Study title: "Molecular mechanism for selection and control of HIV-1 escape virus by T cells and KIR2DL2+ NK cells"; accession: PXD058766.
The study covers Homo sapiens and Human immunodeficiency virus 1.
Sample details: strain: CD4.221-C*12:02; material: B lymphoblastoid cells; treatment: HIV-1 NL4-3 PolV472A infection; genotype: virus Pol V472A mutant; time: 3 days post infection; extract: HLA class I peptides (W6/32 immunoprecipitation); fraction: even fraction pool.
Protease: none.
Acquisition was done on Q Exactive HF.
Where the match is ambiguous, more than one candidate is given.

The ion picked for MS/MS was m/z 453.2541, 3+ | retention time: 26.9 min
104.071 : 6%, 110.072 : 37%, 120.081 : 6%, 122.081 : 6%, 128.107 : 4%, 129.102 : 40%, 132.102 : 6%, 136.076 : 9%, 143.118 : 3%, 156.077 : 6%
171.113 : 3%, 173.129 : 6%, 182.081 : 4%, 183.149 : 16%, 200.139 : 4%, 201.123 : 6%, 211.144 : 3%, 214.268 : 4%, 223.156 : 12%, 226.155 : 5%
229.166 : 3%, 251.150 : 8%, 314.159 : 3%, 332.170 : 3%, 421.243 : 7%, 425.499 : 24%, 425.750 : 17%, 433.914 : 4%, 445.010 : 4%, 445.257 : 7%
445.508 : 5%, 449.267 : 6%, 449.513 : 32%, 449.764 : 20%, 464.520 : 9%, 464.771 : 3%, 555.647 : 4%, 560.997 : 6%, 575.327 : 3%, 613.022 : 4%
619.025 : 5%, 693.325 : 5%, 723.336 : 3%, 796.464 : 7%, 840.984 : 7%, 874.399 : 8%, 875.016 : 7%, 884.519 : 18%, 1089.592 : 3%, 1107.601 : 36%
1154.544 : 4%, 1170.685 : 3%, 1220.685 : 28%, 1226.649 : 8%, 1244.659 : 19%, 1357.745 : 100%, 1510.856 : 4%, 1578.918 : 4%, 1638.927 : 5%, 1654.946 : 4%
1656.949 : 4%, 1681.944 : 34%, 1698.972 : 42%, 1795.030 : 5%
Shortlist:
1. HIKRPDDRAHL (prob. 90%)
Monoisotopic mass: 1356.7375 Da
Error: +2.2 ppm
Explained intensity: 33%
Cleavages seen: 4 of 10
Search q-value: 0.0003
Protein match: BTB/POZ domain-containing adapter for CUL3-mediated RhoA degradation protein 3 (KCTD10, Q9H3F6)
Taxon: Homo sapiens
Precursor neutral mass: 1356.740 Da
Order not shown by the fragments: K3-A9
Peak identities: 1357.745 (prec); 110.072 (Imm-H); 1107.601 (y9); 1220.685 (y10); 223.156 (a2); 1226.649 (b10); 251.150 (b2); 132.102 (y1); 1089.592 (b9)